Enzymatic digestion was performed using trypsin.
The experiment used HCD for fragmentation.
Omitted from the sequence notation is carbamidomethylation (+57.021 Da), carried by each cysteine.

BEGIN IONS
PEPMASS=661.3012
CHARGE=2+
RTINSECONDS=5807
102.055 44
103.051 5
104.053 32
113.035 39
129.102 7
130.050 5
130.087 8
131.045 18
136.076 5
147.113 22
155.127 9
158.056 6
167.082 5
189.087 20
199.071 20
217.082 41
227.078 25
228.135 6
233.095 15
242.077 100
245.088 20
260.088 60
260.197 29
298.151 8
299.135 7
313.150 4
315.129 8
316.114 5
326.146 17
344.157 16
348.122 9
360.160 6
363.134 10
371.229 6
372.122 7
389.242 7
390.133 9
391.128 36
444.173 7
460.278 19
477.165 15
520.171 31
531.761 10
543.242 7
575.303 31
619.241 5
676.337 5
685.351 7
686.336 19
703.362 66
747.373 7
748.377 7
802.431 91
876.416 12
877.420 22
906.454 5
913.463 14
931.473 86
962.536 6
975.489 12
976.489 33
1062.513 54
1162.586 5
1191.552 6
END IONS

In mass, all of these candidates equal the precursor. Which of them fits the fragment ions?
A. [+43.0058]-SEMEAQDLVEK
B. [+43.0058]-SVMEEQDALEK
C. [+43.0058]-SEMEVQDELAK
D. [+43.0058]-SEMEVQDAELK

D, which is [+43.0058]-SEMEVQDAELK. Ion types: b and y; matched: 10 for A, 8 for B, 14 for C and 16 for D.

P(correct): 99%
Peak annotations:
ion	m/z
b2-18	242.08
y7	802.43
y8	931.47
y6	703.36
b2	260.09
y9	1062.51
imm E	102.06
b3	391.13
imm M	104.05
y5	575.30
b4	520.17
y2	260.20
y1	147.11
y4	460.28
y6-17	686.34
b1	131.05
y8-18	913.46
a3	363.13
y9(2+)	531.76
EME internal	390.13
y1-17	130.09
QDA internal	315.13
EME-18 internal	372.12
y6-18	685.35
y3	389.24
QDAE internal	444.17
y1-18	129.10
MEV internal	360.16
y10	1191.55
y3-18	371.23
VQ internal	228.14
b5	619.24
a1	103.05
DAE internal	316.11